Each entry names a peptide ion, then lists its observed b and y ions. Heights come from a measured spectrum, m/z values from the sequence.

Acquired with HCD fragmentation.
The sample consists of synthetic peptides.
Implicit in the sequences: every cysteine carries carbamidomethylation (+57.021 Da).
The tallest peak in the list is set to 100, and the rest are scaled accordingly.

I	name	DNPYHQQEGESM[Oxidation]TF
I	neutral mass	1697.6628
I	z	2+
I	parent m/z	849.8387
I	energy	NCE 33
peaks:
m/z 1432.543 intensité 3 (b12)
m/z 1285.508 intensité 11 (b11)
m/z 1198.476 intensité 37 (b10)
m/z 1069.433 intensité 13 (b9)
m/z 1012.412 intensité 39 (b8)
m/z 883.369 intensité 34 (b7)
m/z 816.308 intensité 2 (y7)
m/z 755.311 intensité 44 (b6)
m/z 735.304 intensité 11 (y12(2+))
m/z 687.265 intensité 3 (y6)
m/z 643.258 intensité 7 (b11(2+))
m/z 627.252 intensité 42 (b5)
m/z 599.742 intensité 8 (b10(2+))
m/z 535.220 intensité 5 (b9(2+))
m/z 506.710 intensité 3 (b8(2+))
m/z 501.201 intensité 9 (y4)
m/z 490.193 intensité 11 (b4)
m/z 414.169 intensité 16 (y3)
m/z 327.130 intensité 15 (b3)
m/z 267.134 intensité 100 (y2)
m/z 230.077 intensité 54 (b2)
m/z 166.086 intensité 50 (y1)

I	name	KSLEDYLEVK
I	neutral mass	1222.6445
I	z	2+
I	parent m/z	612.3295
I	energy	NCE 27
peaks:
m/z 1095.557 intensité 100 (y9)
m/z 1077.546 intensité 33 (b9)
m/z 1008.525 intensité 38 (y8)
m/z 978.478 intensité 61 (b8)
m/z 895.441 intensité 23 (y7)
m/z 849.435 intensité 13 (b7)
m/z 766.398 intensité 18 (y6)
m/z 736.351 intensité 7 (b6)
m/z 651.371 intensité 20 (y5)
m/z 573.288 intensité 16 (b5)
m/z 489.743 intensité 3 (b8(2+))
m/z 488.308 intensité 4 (y4)
m/z 458.261 intensité 4 (b4)
m/z 375.224 intensité 7 (y3)
m/z 329.218 intensité 6 (b3)
m/z 246.181 intensité 60 (y2)
m/z 216.134 intensité 10 (b2)
m/z 147.113 intensité 28 (y1)

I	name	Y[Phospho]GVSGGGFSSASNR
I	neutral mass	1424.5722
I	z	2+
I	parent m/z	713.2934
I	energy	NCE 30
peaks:
m/z 1125.528 intensité 1 (y12)
m/z 1026.460 intensité 100 (y11)
m/z 939.428 intensité 69 (y10)
m/z 882.406 intensité 27 (y9)
m/z 825.385 intensité 18 (y8)
m/z 805.292 intensité 2 (b8)
m/z 768.363 intensité 13 (y7)
m/z 658.223 intensité 2 (b7)
m/z 621.295 intensité 30 (y6)
m/z 563.268 intensité 2 (y12(2+))
m/z 544.180 intensité 3 (b5)
m/z 534.263 intensité 15 (y5)
m/z 513.734 intensité 5 (y11(2+))
m/z 487.159 intensité 11 (b4)
m/z 447.231 intensité 7 (y4)
m/z 400.127 intensité 14 (b3)
m/z 376.194 intensité 9 (y3)
m/z 301.058 intensité 22 (b2)
m/z 289.162 intensité 4 (y2)
m/z 175.119 intensité 5 (y1)

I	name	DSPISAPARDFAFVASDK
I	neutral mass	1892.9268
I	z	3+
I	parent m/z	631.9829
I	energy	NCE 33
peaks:
m/z 884.451 intensité 2 (y8)
m/z 846.441 intensité 17 (y16(2+))
m/z 797.915 intensité 29 (y15(2+))
m/z 741.373 intensité 100 (y14(2+))
m/z 737.383 intensité 2 (y7)
m/z 697.857 intensité 13 (y13(2+))
m/z 666.346 intensité 3 (y6)
m/z 662.338 intensité 25 (y12(2+))
m/z 519.277 intensité 4 (y5)
m/z 420.209 intensité 12 (y4)
m/z 413.203 intensité 2 (b4)
m/z 349.172 intensité 12 (y3)
m/z 300.119 intensité 2 (b3)
m/z 262.140 intensité 8 (y2)
m/z 203.066 intensité 4 (b2)
m/z 147.113 intensité 7 (y1)

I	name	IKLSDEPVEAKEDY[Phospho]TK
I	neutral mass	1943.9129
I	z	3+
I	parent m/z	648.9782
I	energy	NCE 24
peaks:
m/z 1259.556 intensité 2 (y10)
m/z 1063.434 intensité 1 (y8)
m/z 1011.536 intensité 2 (b9)
m/z 916.422 intensité 4 (y15(2+))
m/z 899.911 intensité 2 (b15(2+))
m/z 863.355 intensité 1 (y6)
m/z 852.374 intensité 100 (y14(2+))
m/z 795.832 intensité 27 (y13(2+))
m/z 752.316 intensité 6 (y12(2+))
m/z 735.260 intensité 2 (y5)
m/z 727.872 intensité 2 (b13(2+))
m/z 694.803 intensité 8 (y11(2+))
m/z 630.281 intensité 7 (y10(2+))
m/z 557.329 intensité 4 (b5)
m/z 532.221 intensité 1 (y8(2+))
m/z 491.190 intensité 2 (y3)
m/z 467.700 intensité 6 (y7(2+))
m/z 355.270 intensité 3 (b3)
m/z 242.186 intensité 15 (b2)
m/z 147.113 intensité 2 (y1)

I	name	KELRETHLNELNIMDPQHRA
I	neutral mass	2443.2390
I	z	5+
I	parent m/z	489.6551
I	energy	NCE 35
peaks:
m/z 1007.563 intensité 2 (b8)
m/z 894.479 intensité 3 (b7)
m/z 854.394 intensité 11 (y7)
m/z 795.934 intensité 3 (b13(2+))
m/z 757.420 intensité 2 (b6)
m/z 739.392 intensité 34 (b12(2+))
m/z 723.353 intensité 17 (y6)
m/z 719.349 intensité 1 (y12(2+))
m/z 682.370 intensité 18 (b11(2+))
m/z 662.327 intensité 2 (y11(2+))
m/z 625.828 intensité 50 (b10(2+))
m/z 608.326 intensité 100 (y5)
m/z 597.806 intensité 2 (y10(2+))
m/z 561.307 intensité 26 (b9(2+))
m/z 541.264 intensité 11 (y9(2+))
m/z 511.274 intensité 29 (y4)
m/z 504.285 intensité 16 (b8(2+))
m/z 493.263 intensité 9 (b12(3+))
m/z 484.243 intensité 8 (y8(2+))
m/z 455.249 intensité 3 (b11(3+))
m/z 447.743 intensité 28 (b7(2+))
m/z 427.701 intensité 13 (y7(2+))
m/z 417.554 intensité 19 (b10(3+))
m/z 383.215 intensité 45 (y3)
m/z 374.540 intensité 12 (b9(3+))
m/z 362.180 intensité 13 (y6(2+))
m/z 304.667 intensité 92 (y5(2+))
m/z 298.831 intensité 1 (b7(3+))
m/z 258.145 intensité 1 (b2)
m/z 246.156 intensité 9 (y2)
m/z 192.111 intensité 3 (y3(2+))

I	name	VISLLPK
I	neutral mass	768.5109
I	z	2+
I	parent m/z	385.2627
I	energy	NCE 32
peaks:
m/z 670.450 intensité 8 (y6)
m/z 557.366 intensité 31 (y5)
m/z 470.334 intensité 2 (y4)
m/z 357.250 intensité 10 (y3)
m/z 244.166 intensité 100 (y2)
m/z 213.160 intensité 8 (b2)
m/z 147.113 intensité 7 (y1)

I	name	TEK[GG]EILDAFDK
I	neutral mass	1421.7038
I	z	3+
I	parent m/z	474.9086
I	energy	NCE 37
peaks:
m/z 950.483 intensité 5 (y8)
m/z 821.440 intensité 9 (y7)
m/z 715.362 intensité 14 (b5)
m/z 708.356 intensité 38 (y6)
m/z 602.278 intensité 24 (b4)
m/z 595.272 intensité 100 (y5)
m/z 480.245 intensité 60 (y4)
m/z 473.235 intensité 18 (b3)
m/z 409.208 intensité 56 (y3)
m/z 358.185 intensité 2 (b5(2+))
m/z 262.140 intensité 91 (y2)
m/z 240.626 intensité 1 (y4(2+))
m/z 231.098 intensité 28 (b2)
m/z 147.113 intensité 43 (y1)

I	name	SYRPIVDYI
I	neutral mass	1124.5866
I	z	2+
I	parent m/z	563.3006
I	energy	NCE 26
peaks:
m/z 994.499 intensité 55 (b8)
m/z 875.499 intensité 2 (y7)
m/z 831.436 intensité 100 (b7)
m/z 719.397 intensité 2 (y6)
m/z 716.409 intensité 27 (b6)
m/z 617.341 intensité 13 (b5)
m/z 497.753 intensité 11 (b8(2+))
m/z 416.222 intensité 10 (b7(2+))
m/z 410.192 intensité 2 (y3)
m/z 407.204 intensité 10 (b3)
m/z 358.708 intensité 2 (b6(2+))
m/z 295.165 intensité 21 (y2)
m/z 251.103 intensité 15 (b2)
m/z 132.102 intensité 27 (y1)

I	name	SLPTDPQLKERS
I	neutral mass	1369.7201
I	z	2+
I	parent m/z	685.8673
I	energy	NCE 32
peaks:
m/z 1170.611 intensité 17 (y10)
m/z 1073.559 intensité 6 (y9)
m/z 972.511 intensité 8 (y8)
m/z 857.484 intensité 52 (y7)
m/z 760.431 intensité 2 (y6)
m/z 642.351 intensité 3 (y11(2+))
m/z 632.373 intensité 3 (y5)
m/z 585.809 intensité 100 (y10(2+))
m/z 537.283 intensité 5 (y9(2+))
m/z 519.289 intensité 4 (y4)
m/z 486.759 intensité 7 (y8(2+))
m/z 429.246 intensité 19 (y7(2+))
m/z 391.194 intensité 2 (y3)
m/z 262.151 intensité 2 (y2)
m/z 201.123 intensité 5 (b2)